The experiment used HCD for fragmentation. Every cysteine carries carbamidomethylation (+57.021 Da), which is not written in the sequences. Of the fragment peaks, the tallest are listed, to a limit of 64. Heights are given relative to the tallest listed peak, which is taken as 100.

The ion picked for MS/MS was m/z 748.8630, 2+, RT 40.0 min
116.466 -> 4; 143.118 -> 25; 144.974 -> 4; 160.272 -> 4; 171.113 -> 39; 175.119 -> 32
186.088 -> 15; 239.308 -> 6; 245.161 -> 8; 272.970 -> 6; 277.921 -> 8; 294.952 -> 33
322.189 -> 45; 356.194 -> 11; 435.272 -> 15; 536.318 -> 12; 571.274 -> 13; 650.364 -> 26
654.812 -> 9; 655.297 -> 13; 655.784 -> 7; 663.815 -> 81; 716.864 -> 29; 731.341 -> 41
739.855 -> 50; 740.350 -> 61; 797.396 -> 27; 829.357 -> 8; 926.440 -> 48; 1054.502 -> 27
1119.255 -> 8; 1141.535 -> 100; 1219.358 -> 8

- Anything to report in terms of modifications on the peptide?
  Yes. To be listed: oxidation on M8.

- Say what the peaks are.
  1141.535 y9 | 663.815 y11^2 | 740.350 precursor-NH3^2 | 739.855 precursor-H2O^2 | 926.440 y7 | 322.189 y2 | 171.113 b2 | 175.119 y1 | 716.864 precursor-CH4SO^2 | 1054.502 y8 | 797.396 y6 | 650.364 y5 | 143.118 a2 | 435.272 y3 | 186.088 int. GQ | 655.297 y11-NH3^2 | 536.318 y4 | 356.194 b4 | 654.812 y11-H2O^2 | 829.357 b8-H2O

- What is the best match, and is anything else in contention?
  GIGQSQEM[Oxidation]NTLFR - 0.99

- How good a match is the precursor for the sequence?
  Calc. m/z 748.8617, error +1.7 ppm.

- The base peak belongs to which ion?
  The signal at m/z 1141.535 is annotated y9: the last 9 residues (SQEMNTLFR), charge 1+.

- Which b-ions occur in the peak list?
  b2 and b4.